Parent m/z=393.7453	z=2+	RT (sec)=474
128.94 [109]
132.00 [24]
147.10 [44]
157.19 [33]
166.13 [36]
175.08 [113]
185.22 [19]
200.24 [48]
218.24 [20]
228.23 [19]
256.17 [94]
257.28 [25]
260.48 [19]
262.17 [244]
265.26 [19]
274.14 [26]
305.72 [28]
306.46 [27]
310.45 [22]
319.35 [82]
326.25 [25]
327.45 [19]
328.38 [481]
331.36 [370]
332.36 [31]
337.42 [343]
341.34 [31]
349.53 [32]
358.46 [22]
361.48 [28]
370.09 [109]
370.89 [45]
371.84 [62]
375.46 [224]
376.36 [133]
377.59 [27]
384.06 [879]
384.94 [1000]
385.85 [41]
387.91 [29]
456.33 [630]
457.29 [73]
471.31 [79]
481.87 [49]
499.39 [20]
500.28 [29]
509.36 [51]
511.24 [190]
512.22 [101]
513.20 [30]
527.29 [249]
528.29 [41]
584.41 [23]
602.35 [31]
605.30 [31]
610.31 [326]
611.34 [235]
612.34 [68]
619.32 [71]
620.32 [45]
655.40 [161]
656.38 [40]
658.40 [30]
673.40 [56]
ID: ALRDAKL (very likely); else IARDAKI (long shot)
The fragments do not clearly separate these candidates.
Modifications: none | Molecular formula: C34H63N11O10 | Theoretical neutral mass: 785.4759 Da | Precursor mass error: +0.1 ppm | Share of listed intensity explained: 43% | Termini: one end was not made by the enzyme | Stretches of unproven order: A1-L2
Labelled peaks, taking the likeliest candidate: 132.00 (y1), 331.36 (y3), 602.35 (y5), 185.22 (b2), 341.34 (b3), 456.33 (b4), 527.29 (b5), 655.40 (b6), 328.38 (b6^2+), 584.41 (y5-H2O), 509.36 (b5-H2O), 157.19 (a2), 384.94 (p-H2O^2+), 457.29 (b4 iso1), 528.29 (b5 iso1), 656.38 (b6 iso1)

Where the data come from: The sample derives from Homo sapiens. Sample conditions: strain: Expi293F; material: purified protein from PI-PLC-released cell supernatant; genotype: transient expression of HA-NTNG2; extract: HA affinity purification, in-gel chymotrypsin digest. Digest: chymotrypsin. MS instrument: LTQ Orbitrap Velos. Fragments were measured at unit resolution, so match them within 0.5 m/z.